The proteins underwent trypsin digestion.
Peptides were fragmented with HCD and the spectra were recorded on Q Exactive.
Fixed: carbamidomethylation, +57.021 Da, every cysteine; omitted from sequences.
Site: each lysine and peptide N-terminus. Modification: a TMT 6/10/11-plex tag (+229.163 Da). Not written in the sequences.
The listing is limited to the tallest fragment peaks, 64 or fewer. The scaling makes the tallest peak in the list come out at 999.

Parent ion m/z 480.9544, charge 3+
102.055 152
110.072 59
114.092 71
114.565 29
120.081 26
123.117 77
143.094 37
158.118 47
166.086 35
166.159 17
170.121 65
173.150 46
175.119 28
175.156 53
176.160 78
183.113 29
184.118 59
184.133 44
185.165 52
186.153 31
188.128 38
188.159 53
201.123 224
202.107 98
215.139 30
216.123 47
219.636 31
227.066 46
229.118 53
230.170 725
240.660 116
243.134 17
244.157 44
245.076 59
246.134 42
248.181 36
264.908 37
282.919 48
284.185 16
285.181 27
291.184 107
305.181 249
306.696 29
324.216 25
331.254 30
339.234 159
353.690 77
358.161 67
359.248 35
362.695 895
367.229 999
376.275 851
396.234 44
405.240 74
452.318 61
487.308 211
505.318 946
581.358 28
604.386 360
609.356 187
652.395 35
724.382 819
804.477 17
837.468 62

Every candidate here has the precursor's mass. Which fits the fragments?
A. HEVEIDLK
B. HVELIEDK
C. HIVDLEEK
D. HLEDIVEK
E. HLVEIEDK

Candidate D. Matched b and y fragment ions: 7 for A, 3 for B, 5 for C, 11 for D and 4 for E.

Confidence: high
Assigned peaks: Imm-E 102.055, Imm-H 110.072, b1++ 184.118, internal DI-CO 201.123, internal LE-CO 215.139, internal ED-H2O 227.066, internal DI 229.118, cleaved tag 230.170, b2++ 240.660, internal LE 243.134, y2-H2O++ 244.157, internal ED 245.076, b3++ 305.181, a1+ 339.234, b4-H2O++ 353.690, internal LED 358.161, y1-NH3+ 359.248, b4++ 362.695, b1+ 367.229, y1+ 376.275, a2+ 452.318, y2-H2O+ 487.308, y2+ 505.318, a3+ 581.358, y3+ 604.386, b3+ 609.356, b4+ 724.382, b5+ 837.468